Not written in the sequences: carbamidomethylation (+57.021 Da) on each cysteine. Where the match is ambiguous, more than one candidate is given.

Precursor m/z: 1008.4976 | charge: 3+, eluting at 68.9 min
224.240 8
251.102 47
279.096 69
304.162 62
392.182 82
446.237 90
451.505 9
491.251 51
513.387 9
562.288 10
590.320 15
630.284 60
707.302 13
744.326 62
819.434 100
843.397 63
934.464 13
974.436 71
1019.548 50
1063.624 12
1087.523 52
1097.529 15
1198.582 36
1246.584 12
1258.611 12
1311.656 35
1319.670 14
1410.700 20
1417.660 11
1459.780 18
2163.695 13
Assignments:
* 251.102 = a2
* 279.096 = b2
* 304.162 = y2
* 392.182 = b3
* 491.251 = b4
* 590.320 = b5
* 630.284 = y5
* 744.326 = y6
* 843.397 = y7
* 974.436 = y8
* 1019.548 = b9
* 1087.523 = y9
* 1258.611 = y23-NH3²⁺
* 1459.780 = b13
Ranked matches:
- DYLVVATTRPETLFGDSALMVNPNDER | 0.50
- DYLVVATTRPETLFGDSAIMVNPNDER | 0.50
Leucine and isoleucine cannot be told apart here.
Observed mass: 3022.471 Da

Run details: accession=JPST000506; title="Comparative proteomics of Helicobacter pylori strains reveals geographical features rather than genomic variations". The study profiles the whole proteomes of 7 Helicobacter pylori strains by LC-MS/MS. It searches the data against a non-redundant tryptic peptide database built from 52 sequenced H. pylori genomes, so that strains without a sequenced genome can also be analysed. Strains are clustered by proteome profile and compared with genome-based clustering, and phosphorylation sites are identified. Experimental condition: organism: Helicobacter pylori. Proteolysis: trypsin.